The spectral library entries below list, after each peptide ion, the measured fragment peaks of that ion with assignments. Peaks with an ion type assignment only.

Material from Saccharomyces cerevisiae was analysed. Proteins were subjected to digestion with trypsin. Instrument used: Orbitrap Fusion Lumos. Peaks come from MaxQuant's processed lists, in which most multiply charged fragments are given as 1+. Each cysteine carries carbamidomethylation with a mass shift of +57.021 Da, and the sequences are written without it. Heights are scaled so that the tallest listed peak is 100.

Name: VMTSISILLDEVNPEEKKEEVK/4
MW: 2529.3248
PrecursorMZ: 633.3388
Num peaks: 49
183.11 3 int. SI-H2O
189.09 5 int. TS
199.18 5 int. IL-CO
201.12 13 int. SI
203.12 22 a2
205.10 8 int. MT-CO
214.12 2 int. VN
215.09 4 int. MT-H2O
217.08 4 int. DE-CO
227.18 3 int. IL
229.12 7 int. LD
231.12 8 b2
233.10 7 int. MT
245.08 9 int. DE
246.18 9 y2
342.20 3 int. LLD
344.15 4 int. DEV
358.16 6 int. LDE
375.23 2 y3
401.19 2 b4-H2O
457.23 3 int. LDEV
458.19 2 int. DEVN
514.27 5 b5-H2O
601.30 10 b6-H2O
606.81 3 y10-NH3++
619.31 3 b6
714.39 13 b7-H2O
732.40 4 b7
760.46 4 y6
827.47 6 b8-H2O
889.50 5 y7
1097.59 3 y9-H2O
1115.60 62 y9
1212.60 5 y10-NH3
1229.64 39 y10
1328.71 18 y11
1439.74 10 y12-H2O
1457.75 24 y12
1554.76 14 y13-H2O
1572.78 100 y13
1667.85 9 y14-H2O
1685.86 87 y14
1780.93 5 y15-H2O
1798.95 52 y15
1912.03 13 y16
1981.05 3 y17-H2O
1999.06 36 y17
2112.14 9 y18
2199.17 9 y19
P(correct): 0.99

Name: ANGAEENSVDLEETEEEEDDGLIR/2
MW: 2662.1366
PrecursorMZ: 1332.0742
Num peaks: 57
186.09 3 b2
201.09 3 int. AE
225.10 3 b3-H2O
226.08 3 b3-NH3
241.08 3 int. EE-H2O
243.11 18 b3
258.11 4 int. GAE
259.09 6 int. EE
288.20 6 y2
296.14 4 b4-H2O
297.12 7 b4-NH3
314.15 5 b4
355.13 8 int. EEN-H2O
372.15 4 int. NGAE
373.14 4 int. EEN
416.18 3 int. NSVD
425.18 6 b5-H2O
426.16 5 b5-NH3
443.19 4 b5
458.31 62 y4
555.21 7 b6-NH3
572.23 3 b6
573.34 31 y5
669.25 6 b7-NH3
686.27 5 b7
688.36 17 y6
755.29 5 b8-H2O
756.28 8 b8-NH3
773.31 5 b8
817.41 21 y7
854.37 4 b9-H2O
855.35 3 b9-NH3
872.38 3 b9
928.44 3 y8-H2O
946.45 31 y8
970.38 4 b10-NH3
987.40 8 b10
1057.48 5 y9-H2O
1075.49 31 y9
1082.48 3 b11-H2O
1083.46 3 b11-NH3
1100.49 3 b11
1186.52 9 y10-H2O
1204.53 31 y10
1287.58 2 y11-H2O
1305.58 63 y11
1416.61 17 y12-H2O
1434.62 71 y12
1545.66 17 y13-H2O
1563.67 80 y13
1658.74 4 y14-H2O
1676.75 57 y14
1773.77 15 y15-H2O
1791.78 100 y15
1890.85 30 y16
1959.88 5 y17-H2O
1977.88 24 y17
P(correct): 0.99